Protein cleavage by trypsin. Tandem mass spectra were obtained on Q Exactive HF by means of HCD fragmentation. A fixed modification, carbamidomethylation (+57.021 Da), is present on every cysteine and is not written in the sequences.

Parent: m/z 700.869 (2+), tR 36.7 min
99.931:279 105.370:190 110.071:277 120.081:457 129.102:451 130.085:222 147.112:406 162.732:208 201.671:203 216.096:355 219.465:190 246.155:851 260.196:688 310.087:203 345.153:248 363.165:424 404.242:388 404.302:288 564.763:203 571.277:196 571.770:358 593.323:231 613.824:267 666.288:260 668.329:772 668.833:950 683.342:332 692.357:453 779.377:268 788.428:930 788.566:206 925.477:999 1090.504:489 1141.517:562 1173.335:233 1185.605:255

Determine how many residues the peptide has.
A total of 12 residues.

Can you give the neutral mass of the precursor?
1399.723 Da = 2 × (m/z − 1.00728).

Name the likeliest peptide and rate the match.
NTFIHGNKNDIK 99%

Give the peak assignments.
110.07,imm. H
120.08,imm. F
129.10,y1-H2O
130.09,y1-NH3
147.11,y1
216.10,b2
260.20,y2
345.15,b3-H2O
363.17,b3
571.28,b10 2+
593.32,y10 2+
692.36,p-NH3 2+
788.43,y7
925.48,y8
1141.52,b10

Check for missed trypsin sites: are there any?
Yes, 1: after K8.

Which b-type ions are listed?
b2, b3 and b10.